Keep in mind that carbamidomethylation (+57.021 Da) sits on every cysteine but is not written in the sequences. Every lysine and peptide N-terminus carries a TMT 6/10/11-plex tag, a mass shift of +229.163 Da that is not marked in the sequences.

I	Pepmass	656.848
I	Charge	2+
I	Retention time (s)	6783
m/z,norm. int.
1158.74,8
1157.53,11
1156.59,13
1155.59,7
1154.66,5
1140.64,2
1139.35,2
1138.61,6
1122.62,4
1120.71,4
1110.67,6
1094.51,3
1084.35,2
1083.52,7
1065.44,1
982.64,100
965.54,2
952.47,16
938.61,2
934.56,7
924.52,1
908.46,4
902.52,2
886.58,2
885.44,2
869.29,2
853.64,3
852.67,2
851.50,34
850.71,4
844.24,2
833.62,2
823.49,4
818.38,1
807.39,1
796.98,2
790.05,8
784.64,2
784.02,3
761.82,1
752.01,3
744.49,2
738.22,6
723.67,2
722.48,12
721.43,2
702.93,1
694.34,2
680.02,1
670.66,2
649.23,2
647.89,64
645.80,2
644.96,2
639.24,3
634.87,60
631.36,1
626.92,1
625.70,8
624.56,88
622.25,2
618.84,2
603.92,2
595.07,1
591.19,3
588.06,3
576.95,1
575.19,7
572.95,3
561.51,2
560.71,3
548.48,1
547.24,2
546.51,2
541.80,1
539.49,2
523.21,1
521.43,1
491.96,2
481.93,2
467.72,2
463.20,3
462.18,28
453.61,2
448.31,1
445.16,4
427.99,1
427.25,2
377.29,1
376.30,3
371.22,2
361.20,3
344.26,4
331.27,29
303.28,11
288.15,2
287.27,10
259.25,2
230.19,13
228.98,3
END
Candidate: TPFFETWR
Reliability: almost certain, 99%
PTMs: only the fixed ones | Chemical formula: C61[13C]4H90N13[15N]O15 | Calculated mass: 1311.6815 Da | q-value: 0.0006 | Protein: Aldose reductase B (PAPYR_4129, A0ABQ8UNY3) | Position in protein: 146-153 | Species: Paratrimastix pyriformis | Measured neutral mass: 1311.681 Da
Peak identities: y2 +WR = 361.20 | y3 +T = 462.18 | y4 +E = 591.19 | y7 +PFF = 982.64 | b1 +T = 331.27 | b3 +PF = 575.19 | b4 +F = 722.48 | b5 +E = 851.50 | b6 +T = 952.47 | b7 +W = 1138.61 | y2-NH3 = 344.26 | y3-NH3 = 445.16 | y4-H2O 2+ = 287.27 | y5-NH3 = 721.43 | b6-H2O = 934.56 | b7-H2O = 1120.71 | a1 = 303.28 | a5 = 823.49 | a7 = 1110.67 | parent-H2O 2+ = 647.89 | y3 M+1 = 463.20 | b4 M+1 = 723.67 | b5 M+1 = 852.67

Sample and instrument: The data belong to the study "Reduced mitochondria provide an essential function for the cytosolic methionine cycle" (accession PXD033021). This sample is of Paratrimastix pyriformis origin. The sample: material: cells; tmt channels: differential centrifugation subcellular fractions (LOPIT). The digestion used trypsin. The fragmentation method was CID, and the measurements were made on Orbitrap Fusion. Fragments were measured at unit resolution, so match them within 0.5 m/z.